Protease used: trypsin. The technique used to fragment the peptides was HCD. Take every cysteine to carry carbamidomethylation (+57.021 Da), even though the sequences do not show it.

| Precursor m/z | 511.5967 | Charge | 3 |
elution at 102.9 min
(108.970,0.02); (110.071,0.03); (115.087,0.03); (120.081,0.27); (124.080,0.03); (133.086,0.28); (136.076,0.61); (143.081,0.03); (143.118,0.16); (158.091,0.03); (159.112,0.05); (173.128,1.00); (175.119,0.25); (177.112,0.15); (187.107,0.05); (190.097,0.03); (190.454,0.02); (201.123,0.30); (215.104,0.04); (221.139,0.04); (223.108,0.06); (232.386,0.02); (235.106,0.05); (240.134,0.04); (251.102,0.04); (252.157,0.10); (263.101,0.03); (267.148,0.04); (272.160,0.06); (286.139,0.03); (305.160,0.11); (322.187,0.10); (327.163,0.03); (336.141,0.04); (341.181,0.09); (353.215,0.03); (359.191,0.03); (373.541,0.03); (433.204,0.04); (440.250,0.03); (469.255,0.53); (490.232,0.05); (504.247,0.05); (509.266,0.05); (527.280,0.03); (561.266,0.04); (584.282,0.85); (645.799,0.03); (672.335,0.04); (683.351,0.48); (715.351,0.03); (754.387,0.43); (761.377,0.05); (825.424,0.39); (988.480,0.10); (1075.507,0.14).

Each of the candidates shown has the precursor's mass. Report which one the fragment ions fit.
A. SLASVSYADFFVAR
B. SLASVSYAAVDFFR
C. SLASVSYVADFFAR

B fits best. b and y ions matched: 8 for A, 11 for B and 7 for C.

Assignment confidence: 0.99
What each peak is:
a2 173.128
y4 584.282
Y immonium 136.076
y3 469.255
y5 683.351
y6 754.387
y7 825.424
b2 201.123
F immonium 120.081
y1 175.119
y2-NH3 305.160
y8 988.480
y2 322.187
b4-H2O 341.181
internal SY-CO 223.108
b3 272.160
internal SV 187.107
internal YA 235.106
internal SV-CO 159.112
b8-H2O 761.377
internal SY 251.102
internal AVDF 433.204
internal VD 215.104
y1-NH3 158.091
internal AA-CO 115.087
b4 359.191
b5-H2O 440.250
b6-H2O 527.280
internal AA 143.081
internal DF 263.101
internal AVD 286.139